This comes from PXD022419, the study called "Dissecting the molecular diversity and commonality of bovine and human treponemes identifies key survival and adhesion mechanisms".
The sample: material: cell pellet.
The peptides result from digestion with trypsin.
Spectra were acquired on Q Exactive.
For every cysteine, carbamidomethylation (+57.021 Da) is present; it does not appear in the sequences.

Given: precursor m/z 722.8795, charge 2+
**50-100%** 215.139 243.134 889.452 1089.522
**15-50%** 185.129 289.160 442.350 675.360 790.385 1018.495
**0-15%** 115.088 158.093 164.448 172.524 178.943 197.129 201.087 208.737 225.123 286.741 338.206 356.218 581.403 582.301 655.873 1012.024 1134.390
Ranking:
  ELLAEVDCLLGGR [99%]
Intensity explained: 82%
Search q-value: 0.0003
Order taken from the database: E1-L2, C8-L10, G11-R13
Fragment matches:
ion	m/z
y1-NH3	158.093
int LA	185.129
int AE	201.087
a2	215.139
b2-H2O	225.123
b2	243.134
y3	289.160
b3-H2O	338.206
b3	356.218
y6	675.360
y7	790.385
y8	889.452
y9	1018.495
y10	1089.522